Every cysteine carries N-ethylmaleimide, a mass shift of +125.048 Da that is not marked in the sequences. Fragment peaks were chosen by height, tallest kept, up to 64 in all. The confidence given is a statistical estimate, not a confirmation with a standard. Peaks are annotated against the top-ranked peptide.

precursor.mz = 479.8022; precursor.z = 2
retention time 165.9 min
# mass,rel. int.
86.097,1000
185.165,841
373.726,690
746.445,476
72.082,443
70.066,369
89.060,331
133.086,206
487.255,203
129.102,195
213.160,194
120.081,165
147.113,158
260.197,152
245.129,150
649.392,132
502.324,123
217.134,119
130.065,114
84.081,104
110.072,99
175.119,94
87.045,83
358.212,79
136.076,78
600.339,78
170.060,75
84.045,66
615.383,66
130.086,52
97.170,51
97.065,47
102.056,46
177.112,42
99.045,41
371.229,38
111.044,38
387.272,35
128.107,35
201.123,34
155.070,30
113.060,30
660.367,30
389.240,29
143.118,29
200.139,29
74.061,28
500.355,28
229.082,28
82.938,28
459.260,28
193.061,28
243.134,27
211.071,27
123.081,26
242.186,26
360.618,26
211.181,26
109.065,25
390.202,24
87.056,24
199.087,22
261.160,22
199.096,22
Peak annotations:
147.113 → y1+
260.197 → y2+
389.240 → y3+
502.324 → y4+
649.392 → y5+
746.445 → y6+
373.726 → y6++
213.160 → b2+
129.102 → y1-H2O+
130.086 → y1-NH3+
242.186 → y2-H2O+
371.229 → y3-H2O+
185.165 → a2+
217.134 → int(PF-CO)
243.134 → int(IE)
245.129 → int(PF)
261.160 → int(FI)
358.212 → int(IPF)
390.202 → int(FIE)
487.255 → int(PFIE)
600.339 → int(PFIEI)
70.066 → Imm-P
72.082 → Imm-V
84.045 → Imm-E-H2O
84.081 → Imm-K-NH3
86.097 → Imm-L/I
102.056 → Imm-E
120.081 → Imm-F
Rank 1: VIPFIEIK
How sure: near certain, 99%
Molecular formula: C48H79N9O11
Calculated monoisotopic mass: 957.5899 Da
Precursor mass error: -0.1 ppm
Intensity explained: 75%
Species: Drosophila melanogaster
Order not shown by the fragments: V1-I2

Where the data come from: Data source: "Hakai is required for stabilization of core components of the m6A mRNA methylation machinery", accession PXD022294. The sample was taken from Drosophila melanogaster. The study asks how the E3 ubiquitin ligase Hakai contributes to the m6A mRNA methyltransferase complex in Drosophila S2R+ cells. Proteome analyses compared Hakai-depleted cells with lacZ dsRNA control cells using SILAC forward and reverse label swaps, and label-free proteomes were acquired for control knockdowns. Conditions of this sample: strain: S2R+; material: cells; genotype: control knockdown (lacZ dsRNA). Proteins were cut into peptides with trypsin. MS instrument: Q Exactive Plus | fragmentation: HCD.